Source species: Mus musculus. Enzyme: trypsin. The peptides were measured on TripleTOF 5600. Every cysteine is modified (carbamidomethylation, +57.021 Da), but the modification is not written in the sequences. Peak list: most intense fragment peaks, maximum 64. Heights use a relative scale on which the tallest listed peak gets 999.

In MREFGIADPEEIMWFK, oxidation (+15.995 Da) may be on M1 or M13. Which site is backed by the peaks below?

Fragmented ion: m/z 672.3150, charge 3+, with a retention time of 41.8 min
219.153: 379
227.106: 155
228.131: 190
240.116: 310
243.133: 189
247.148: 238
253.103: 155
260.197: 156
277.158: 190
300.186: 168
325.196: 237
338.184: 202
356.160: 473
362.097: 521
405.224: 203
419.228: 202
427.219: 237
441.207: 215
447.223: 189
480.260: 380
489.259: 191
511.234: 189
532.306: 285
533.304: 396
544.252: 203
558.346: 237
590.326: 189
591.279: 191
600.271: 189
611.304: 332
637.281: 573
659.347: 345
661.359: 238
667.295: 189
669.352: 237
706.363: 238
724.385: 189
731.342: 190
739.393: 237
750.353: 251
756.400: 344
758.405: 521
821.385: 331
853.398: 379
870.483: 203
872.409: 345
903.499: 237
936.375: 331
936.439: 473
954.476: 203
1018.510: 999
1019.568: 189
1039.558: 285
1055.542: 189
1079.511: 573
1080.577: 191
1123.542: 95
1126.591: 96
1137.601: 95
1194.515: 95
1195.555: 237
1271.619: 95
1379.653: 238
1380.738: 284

The modified site is M1, giving M[Oxidation]REFGIADPEEIMWFK. The ion evidence from b5 at 637.281, b8 at 936.439 and y8 at 1079.511 matches a modified M1 and not a modification on M13.

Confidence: almost certain, 99%
Peak labels: b5 = 637.281; y8 = 1079.511; b8 = 936.439; y3 = 480.260; y4 = 611.304; b7 = 821.385; b6 = 750.353; y6²⁺ = 427.219; y2-NH3 = 277.158; int. EFGI = 447.223; int. PEEIM = 600.271; y5 = 724.385